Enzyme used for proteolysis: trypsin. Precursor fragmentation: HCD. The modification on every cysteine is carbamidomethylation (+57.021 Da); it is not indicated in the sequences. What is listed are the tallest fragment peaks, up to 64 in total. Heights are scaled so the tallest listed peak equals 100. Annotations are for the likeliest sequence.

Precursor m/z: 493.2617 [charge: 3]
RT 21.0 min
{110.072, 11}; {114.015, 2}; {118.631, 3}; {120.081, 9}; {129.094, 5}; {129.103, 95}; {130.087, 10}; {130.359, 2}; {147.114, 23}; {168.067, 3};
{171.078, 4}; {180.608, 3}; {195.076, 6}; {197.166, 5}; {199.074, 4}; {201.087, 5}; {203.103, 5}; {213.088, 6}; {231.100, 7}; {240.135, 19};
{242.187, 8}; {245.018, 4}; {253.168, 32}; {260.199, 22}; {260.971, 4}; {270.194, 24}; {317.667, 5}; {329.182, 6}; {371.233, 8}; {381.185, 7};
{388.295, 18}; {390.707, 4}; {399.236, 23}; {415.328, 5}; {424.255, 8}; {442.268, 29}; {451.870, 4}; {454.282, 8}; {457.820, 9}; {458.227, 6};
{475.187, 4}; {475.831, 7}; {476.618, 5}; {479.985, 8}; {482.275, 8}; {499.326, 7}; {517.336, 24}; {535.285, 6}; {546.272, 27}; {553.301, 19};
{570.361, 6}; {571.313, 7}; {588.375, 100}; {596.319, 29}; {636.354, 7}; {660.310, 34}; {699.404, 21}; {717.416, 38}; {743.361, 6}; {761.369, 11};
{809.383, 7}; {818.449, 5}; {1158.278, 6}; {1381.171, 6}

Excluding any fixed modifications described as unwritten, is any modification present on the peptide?
Yes. Modification list: oxidation on M4.

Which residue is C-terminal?
Lysine (K)

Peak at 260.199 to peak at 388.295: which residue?
Gap 128.096: lysine (K), residue mass 128.095.

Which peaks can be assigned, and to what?
588.375 [y5], 129.103 [y1-H2O], 717.416 [y6], 660.310 [b5], 253.168 [b2-NH3], 442.268 [int(AEKL)], 596.319 [b5-CH4SO], 546.272 [b4], 517.336 [y4], 270.194 [b2], 399.236 [b3], 147.114 [y1], 260.199 [y2], 699.404 [y6-H2O], 388.295 [y3], 761.369 [b6], 130.087 [y1-NH3], 482.275 [b4-CH4SO], 242.187 [y2-H2O], 499.326 [y4-H2O], 381.185 [b6²⁺], 231.100 [int(TE)], 458.227 [int(EAEK)], 570.361 [y5-H2O], 329.182 [int(AEK)], 213.088 [int(TE-H2O)], 743.361 [b6-H2O], 201.087 [int(EA)], 203.103 [int(TE-CO)]

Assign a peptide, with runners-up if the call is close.
LREM(ox)NTEAEKLK
Reliability: near certain

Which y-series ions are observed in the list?
y1, y2, y3, y4, y5 and y6.

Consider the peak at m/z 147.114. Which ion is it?
m/z 147.114 is y1: the last residue (K), charge 1+.